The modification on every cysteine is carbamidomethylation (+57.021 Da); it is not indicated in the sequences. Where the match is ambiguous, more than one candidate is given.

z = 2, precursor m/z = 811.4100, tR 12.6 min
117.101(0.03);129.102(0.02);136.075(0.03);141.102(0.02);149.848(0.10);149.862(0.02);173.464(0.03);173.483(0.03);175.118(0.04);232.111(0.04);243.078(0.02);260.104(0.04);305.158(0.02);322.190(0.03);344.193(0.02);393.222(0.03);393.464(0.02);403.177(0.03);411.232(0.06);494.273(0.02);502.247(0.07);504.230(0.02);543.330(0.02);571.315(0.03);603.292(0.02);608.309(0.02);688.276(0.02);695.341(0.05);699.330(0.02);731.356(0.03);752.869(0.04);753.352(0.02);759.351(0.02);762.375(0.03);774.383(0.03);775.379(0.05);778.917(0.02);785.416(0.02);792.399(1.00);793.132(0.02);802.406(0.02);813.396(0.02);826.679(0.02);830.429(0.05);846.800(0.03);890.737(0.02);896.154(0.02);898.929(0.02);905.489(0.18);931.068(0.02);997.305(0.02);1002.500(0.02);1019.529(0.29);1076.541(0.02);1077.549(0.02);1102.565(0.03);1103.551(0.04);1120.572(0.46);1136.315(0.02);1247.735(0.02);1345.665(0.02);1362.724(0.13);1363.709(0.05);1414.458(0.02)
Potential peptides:
  VCK(gg)TNLPSNTAFR (prob. 0.99)
Chemical formula: C68H112N22O22S
Precursor mass error: +0.8 ppm
Share of listed intensity explained: 76%
Backbone bonds with an ion: 11 of 12
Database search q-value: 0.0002
Source protein: Aldehyde oxidase 3 (Aox3, G3X982)
Location: 905-917
Species: Mus musculus
Ions assigned: [(175.118, "y1+"), (232.111, "a2+"), (260.104, "b2+"), (305.158, "y2-NH3+"), (322.190, "y2+"), (344.193, "internal-K(gg)T"), (393.222, "y3+"), (403.177, "internal-CK(gg)"), (494.273, "y4+"), (502.247, "b3+"), (603.292, "b4+"), (608.309, "y5+"), (695.341, "y6+"), (699.330, "b5-H2O+"), (752.869, "y12-H2O++"), (753.352, "y12-NH3++"), (774.383, "y7-H2O+"), (775.379, "y7-NH3+"), (792.399, "y7+"), (802.406, "prec-H2O++"), (813.396, "b6-NH3+"), (830.429, "b6+"), (905.489, "y8+"), (1002.500, "y9-NH3+"), (1019.529, "y9+"), (1102.565, "y10-H2O+"), (1103.551, "y10-NH3+"), (1120.572, "y10+"), (1345.665, "y11-NH3+"), (1362.724, "y11+")]

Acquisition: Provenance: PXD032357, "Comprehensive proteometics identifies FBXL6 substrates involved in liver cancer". Sample from Mus musculus. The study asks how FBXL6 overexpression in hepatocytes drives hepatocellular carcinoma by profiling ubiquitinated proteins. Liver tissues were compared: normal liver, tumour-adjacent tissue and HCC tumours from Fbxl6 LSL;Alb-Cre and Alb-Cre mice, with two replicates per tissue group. Recorded for this sample: material: liver tissue; health: hepatocellular carcinoma. The digest was prepared with trypsin. Instrument = Orbitrap Fusion; fragmentation = HCD.